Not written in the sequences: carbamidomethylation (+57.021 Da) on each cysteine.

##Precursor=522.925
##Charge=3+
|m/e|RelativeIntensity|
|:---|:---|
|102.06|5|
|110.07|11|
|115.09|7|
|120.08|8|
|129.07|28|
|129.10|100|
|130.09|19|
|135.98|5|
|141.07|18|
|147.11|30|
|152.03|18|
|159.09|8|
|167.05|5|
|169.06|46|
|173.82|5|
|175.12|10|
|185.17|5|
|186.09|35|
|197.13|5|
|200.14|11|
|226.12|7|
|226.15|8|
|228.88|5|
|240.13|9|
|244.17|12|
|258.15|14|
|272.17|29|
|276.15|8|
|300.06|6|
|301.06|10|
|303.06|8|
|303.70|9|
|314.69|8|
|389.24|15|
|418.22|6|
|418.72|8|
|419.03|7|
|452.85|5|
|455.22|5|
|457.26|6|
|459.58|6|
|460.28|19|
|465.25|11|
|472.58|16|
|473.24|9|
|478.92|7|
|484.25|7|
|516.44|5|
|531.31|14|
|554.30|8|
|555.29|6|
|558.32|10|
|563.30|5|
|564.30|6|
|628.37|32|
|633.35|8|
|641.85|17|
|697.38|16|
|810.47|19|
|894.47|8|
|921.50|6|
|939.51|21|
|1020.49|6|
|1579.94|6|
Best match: none found

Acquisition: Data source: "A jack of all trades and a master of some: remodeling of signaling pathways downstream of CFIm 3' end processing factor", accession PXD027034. Species: Homo sapiens. Experimental condition: material: cultured cells (cell line). The spectra were recorded on Q Exactive HF.